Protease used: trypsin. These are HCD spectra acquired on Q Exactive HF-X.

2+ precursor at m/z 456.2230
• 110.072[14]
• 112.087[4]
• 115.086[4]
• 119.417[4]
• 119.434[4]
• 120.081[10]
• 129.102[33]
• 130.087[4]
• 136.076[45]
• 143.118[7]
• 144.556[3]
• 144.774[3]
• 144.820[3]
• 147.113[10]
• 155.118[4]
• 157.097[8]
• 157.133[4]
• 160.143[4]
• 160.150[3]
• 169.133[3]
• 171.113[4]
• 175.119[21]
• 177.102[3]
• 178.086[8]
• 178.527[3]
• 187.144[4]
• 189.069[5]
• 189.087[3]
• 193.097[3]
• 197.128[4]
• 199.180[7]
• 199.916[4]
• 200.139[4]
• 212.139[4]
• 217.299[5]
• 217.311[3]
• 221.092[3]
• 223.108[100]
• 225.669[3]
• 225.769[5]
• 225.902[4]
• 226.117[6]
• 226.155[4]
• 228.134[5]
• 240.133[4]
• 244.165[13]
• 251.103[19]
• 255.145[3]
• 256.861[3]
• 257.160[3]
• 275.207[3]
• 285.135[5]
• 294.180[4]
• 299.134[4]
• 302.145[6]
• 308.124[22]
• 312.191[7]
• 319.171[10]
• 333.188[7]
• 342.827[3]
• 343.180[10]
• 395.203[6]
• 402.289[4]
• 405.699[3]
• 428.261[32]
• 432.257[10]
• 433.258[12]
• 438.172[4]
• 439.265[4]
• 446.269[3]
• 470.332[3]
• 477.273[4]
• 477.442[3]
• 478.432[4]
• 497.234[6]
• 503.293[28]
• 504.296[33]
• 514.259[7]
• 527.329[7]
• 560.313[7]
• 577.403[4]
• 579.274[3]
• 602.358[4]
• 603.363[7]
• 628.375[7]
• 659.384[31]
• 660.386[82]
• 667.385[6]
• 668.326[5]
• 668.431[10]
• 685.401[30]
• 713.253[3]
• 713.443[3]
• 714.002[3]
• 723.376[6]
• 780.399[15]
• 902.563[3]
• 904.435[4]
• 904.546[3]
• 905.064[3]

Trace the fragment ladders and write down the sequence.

From precursor m/z 456.2230 and charge 2+, the neutral mass comes to 910.431 Da.

y series read C-terminus first; origin at water plus a proton (19.018):
y1 175.119: +156.101 = R
y3 333.188: +158.069 = a gap that could be A + S, or G + T
y4 446.269: +113.081 = L/I
y5 560.313: +114.044 = N
y6 723.376: +163.063 = Y
y7 780.399: +57.023 = G
MH+ exceeds the last y ion by 131.04, corresponding to M

From these steps alone: MGYNL[gap 158.069]R. L stands for leucine or isoleucine, which have the same mass.

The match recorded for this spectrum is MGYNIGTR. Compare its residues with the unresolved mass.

The gap of 158.069 is GT, calculated 158.069.
Its calculated mass is 910.433 Da, and the precursor gives 910.431.

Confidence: very strong, 99%
Identified fragments:
y1 +R 175.119
y3 +GT 333.188
y4 +I 446.269
y5 +N 560.313
y6 +Y 723.376
y7 +G 780.399
b2 +MG 189.069
y4-H2O 428.261
Imm-R-NH3 112.087
Imm-Y 136.076
Probable second peptide in the scan: SYGVAIGSR [z=2] - b2 251.103, b3 308.124, y3 319.171, y4 432.257, y5 503.293, y6 602.358, y7 659.384